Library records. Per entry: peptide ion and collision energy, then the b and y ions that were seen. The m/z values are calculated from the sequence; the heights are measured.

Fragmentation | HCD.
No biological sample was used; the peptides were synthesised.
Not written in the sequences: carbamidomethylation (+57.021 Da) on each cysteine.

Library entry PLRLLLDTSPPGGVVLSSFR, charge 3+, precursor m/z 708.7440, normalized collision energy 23
(175.119 0.4) <y1>
(211.144 0.2) <b2>
(297.210 0.1) <b5^2>
(353.752 0.2) <b6^2>
(354.706 0.2) <y6^2>
(367.245 0.2) <b3>
(409.219 0.9) <y3>
(411.266 1.2) <b7^2>
(461.790 2.1) <b8^2>
(505.306 5.4) <b9^2>
(509.788 1.9) <y10^2>
(553.832 3.4) <b10^2>
(558.314 100.0) <y11^2>
(593.413 0.7) <b5>
(601.830 3.8) <y12^2>
(609.336 3.9) <y5>
(630.869 1.1) <b12^2>
(652.354 0.5) <y13^2>
(659.380 1.8) <b13^2>
(706.497 1.2) <b6>
(758.448 3.0) <b15^2>
(807.472 0.8) <y7>
(814.990 1.0) <b16^2>
(821.524 1.8) <b7>
(858.506 0.3) <b17^2>
(864.494 1.5) <y8>
(921.515 2.1) <y9>
(922.572 2.7) <b8>
(957.544 0.2) <y18^2>
(1009.604 30.2) <b9>
(1018.568 14.8) <y10>
(1115.621 5.7) <y11>
(1202.653 0.6) <y12>

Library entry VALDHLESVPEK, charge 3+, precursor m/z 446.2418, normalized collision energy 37
(147.113 52.3) <y1>
(171.113 58.2) <b2>
(187.108 3.4) <y3^2>
(276.155 17.5) <y2>
(373.208 100.0) <y3>
(469.751 13.0) <y8^2>
(527.264 4.1) <y9^2>
(619.325 4.0) <y11^2>
(688.351 12.9) <y6>
(801.435 9.5) <y7>
(865.441 7.1) <b8>

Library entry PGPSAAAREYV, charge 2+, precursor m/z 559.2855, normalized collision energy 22
(118.086 1.4) <y1>
(155.081 16.2) <b2>
(252.134 1.3) <b3>
(281.150 4.3) <y2>
(339.166 4.7) <b4>
(410.203 11.1) <b5>
(419.214 5.7) <b9^2>
(481.241 7.3) <b6>
(482.248 100.0) <y9^2>
(500.746 44.8) <b10^2>
(510.759 16.2) <y10^2>
(552.278 3.9) <b7>
(566.293 4.6) <y4>
(637.330 11.4) <y5>
(708.367 27.1) <y6>
(708.379 27.1) <b8>
(779.405 13.4) <y7>
(837.421 4.2) <b9>
(866.437 8.5) <y8>
(963.489 21.5) <y9>
(1000.485 1.4) <b10>
(1020.511 21.6) <y10>

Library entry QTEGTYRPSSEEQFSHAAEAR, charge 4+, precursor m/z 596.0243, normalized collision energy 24
(175.119 2.0) <y1>
(230.114 9.2) <b2>
(246.156 9.2) <y2>
(327.670 3.7) <y6^2>
(371.186 2.8) <y7^2>
(446.236 2.6) <y4>
(508.749 3.7) <y9^2>
(515.902 2.3) <y14^3>
(517.273 3.8) <y5>
(567.936 22.5) <y15^3>
(573.270 8.1) <y10^2>
(622.291 74.0) <y16^3>
(655.973 28.6) <y17^3>
(669.633 3.9) <b18^3>
(674.980 100.0) <y18^3>
(681.308 2.8) <y12^2>
(712.647 8.5) <b19^3>
(717.995 60.1) <y19^3>
(724.824 3.5) <y13^2>
(751.677 19.4) <y20^3>
(773.350 18.1) <y14^2>

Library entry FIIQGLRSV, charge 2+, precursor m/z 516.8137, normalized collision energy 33
(118.086 1.1) <y1>
(205.118 1.6) <y2>
(261.160 35.7) <b2>
(330.195 1.6) <y6^2>
(361.219 3.6) <y3>
(374.244 2.5) <b3>
(386.737 2.4) <y7^2>
(474.303 3.9) <y4>
(502.302 0.4) <b4>
(531.325 53.1) <y5>
(559.324 0.4) <b5>
(659.383 65.0) <y6>
(772.468 100.0) <y7>
(828.509 0.8) <b7>
(885.552 6.8) <y8>
(915.541 0.3) <b8>

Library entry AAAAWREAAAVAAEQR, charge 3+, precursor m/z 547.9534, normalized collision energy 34
(143.081 38.4) <b2>
(175.119 15.2) <y1>
(214.119 18.0) <b3>
(252.132 1.3) <y4^2>
(285.156 4.5) <b4>
(287.651 1.7) <y5^2>
(303.178 33.3) <y2>
(337.185 1.5) <y6^2>
(378.693 7.0) <b7^2>
(414.212 16.7) <b8^2>
(432.220 18.1) <y3>
(449.730 10.8) <b9^2>
(471.235 0.9) <b5>
(485.249 5.9) <b10^2>
(503.257 52.2) <y4>
(570.301 1.3) <b12^2>
(574.294 100.0) <y5>
(586.313 7.2) <y11^2>
(627.336 2.6) <b6>
(670.341 1.3) <b14^2>
(673.363 28.0) <y6>
(679.352 29.1) <y12^2>
(714.871 41.3) <y13^2>
(744.400 15.8) <y7>
(750.389 86.7) <y14^2>
(756.379 19.5) <b7>
(785.908 15.1) <y15^2>
(815.437 7.8) <y8>
(827.416 25.6) <b8>
(886.474 3.9) <y9>
(898.453 24.7) <b9>
(969.490 47.4) <b10>
(1015.517 4.1) <y10>
(1068.558 6.2) <b11>
(1139.596 0.6) <b12>

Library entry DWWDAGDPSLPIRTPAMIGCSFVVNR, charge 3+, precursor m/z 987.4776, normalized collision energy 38
(175.119 16.7) <y1>
(289.162 3.9) <y2>
(302.114 47.9) <b2>
(388.230 3.5) <y3>
(487.299 2.5) <y4>
(488.193 5.9) <b3>
(603.220 3.4) <b4>
(634.367 2.9) <y5>
(674.257 1.5) <b5>
(675.836 0.7) <y12^2>
(721.399 3.7) <y6>
(804.411 3.4) <y14^2>
(860.953 0.9) <y15^2>
(881.430 2.9) <y7>
(909.479 19.1) <y16^2>
(938.451 12.6) <y8>
(966.021 2.7) <y17^2>
(1009.537 2.0) <y18^2>
(1051.535 5.3) <y9>
(1058.064 100.0) <y19^2>
(1115.577 1.0) <y20^2>
(1144.088 4.2) <y21^2>
(1179.606 5.1) <y22^2>
(1182.576 3.5) <y10>
(1237.120 5.3) <y23^2>
(1253.613 1.3) <y11>
(1330.160 1.8) <y24^2>
(1350.666 14.0) <y12>
(1451.713 4.1) <y13>

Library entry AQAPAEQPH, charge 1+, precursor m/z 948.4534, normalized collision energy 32
(156.077 23.0) <y1>
(253.130 100.0) <y2>
(381.188 19.4) <y3>
(568.273 22.7) <b6>
(678.321 66.4) <y6>
(696.331 31.3) <b7>

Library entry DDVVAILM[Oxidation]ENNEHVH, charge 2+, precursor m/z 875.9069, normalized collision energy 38
(156.077 25.1) <y1>
(231.061 39.9) <b2>
(255.145 9.7) <y2>
(330.130 100.0) <b3>
(392.204 19.1) <y3>
(429.198 37.4) <b4>
(500.235 25.8) <b5>
(513.209 1.7) <y8^2>
(521.247 5.2) <y4>
(569.751 2.0) <y9^2>
(613.319 3.3) <b6>
(635.290 4.2) <y5>
(749.333 6.6) <y6>
(878.375 6.5) <y7>
(1025.411 4.9) <y8>
(1138.495 6.6) <y9>
(1251.579 2.4) <y10>
(1322.616 2.8) <y11>

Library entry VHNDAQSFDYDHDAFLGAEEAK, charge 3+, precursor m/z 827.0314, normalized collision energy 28
(147.113 17.2) <y1>
(218.150 27.1) <y2>
(237.135 100.0) <b2>
(347.193 8.7) <y3>
(351.178 12.2) <b3>
(466.204 9.0) <b4>
(537.242 5.0) <b5>
(547.272 4.4) <y5>
(594.288 18.6) <y11^2>
(604.294 18.1) <y6>
(665.300 10.5) <b6>
(715.292 4.1) <b12^2>
(717.378 11.1) <y7>
(733.333 13.1) <y13^2>
(752.332 6.6) <b7>
(772.805 10.8) <b13^2>
(808.324 10.8) <b14^2>
(881.858 11.1) <b15^2>
(899.401 4.7) <b8>
(907.897 9.3) <y16^2>
(935.483 15.1) <y9>
(1007.445 13.8) <y18^2>
(1014.428 8.4) <b9>
(1050.510 15.8) <y10>
(1064.958 11.2) <y19^2>
(1121.980 72.4) <y20^2>
(1131.472 7.1) <b20^2>
(1187.569 7.0) <y11>
(1292.518 8.4) <b11>